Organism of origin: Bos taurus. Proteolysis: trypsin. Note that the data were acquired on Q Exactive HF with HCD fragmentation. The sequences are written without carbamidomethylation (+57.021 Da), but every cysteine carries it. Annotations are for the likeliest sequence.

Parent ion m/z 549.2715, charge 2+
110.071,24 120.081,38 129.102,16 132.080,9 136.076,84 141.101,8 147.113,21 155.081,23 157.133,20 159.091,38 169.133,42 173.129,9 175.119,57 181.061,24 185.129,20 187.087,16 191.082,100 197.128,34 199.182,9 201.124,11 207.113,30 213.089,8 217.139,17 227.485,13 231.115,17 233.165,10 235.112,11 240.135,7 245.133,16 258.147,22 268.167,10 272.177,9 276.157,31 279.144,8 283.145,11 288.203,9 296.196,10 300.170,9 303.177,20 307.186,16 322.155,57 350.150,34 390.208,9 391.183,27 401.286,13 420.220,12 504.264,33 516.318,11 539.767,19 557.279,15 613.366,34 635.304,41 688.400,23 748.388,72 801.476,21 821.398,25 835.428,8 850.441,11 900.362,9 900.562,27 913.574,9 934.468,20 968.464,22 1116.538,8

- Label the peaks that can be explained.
  147.113 = y1; 276.157 = y2; 391.183 = y3; 504.264 = y4; 635.304 = y5; 748.388 = y6; 934.468 = y7; 350.150 = b2; 129.102 = y1-H2O; 258.147 = y2-H2O; 322.155 = a2; 136.076 = imm(Y); 159.091 = imm(W)

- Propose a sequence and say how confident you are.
  YWLMLDEK
Posterior probability: 99%
Competing matches: none found

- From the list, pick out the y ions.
  y1, y2, y3, y4, y5, y6 and y7.

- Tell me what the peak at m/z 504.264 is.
  m/z 504.264 is y4: the last 4 residues (LDEK), charge 1+.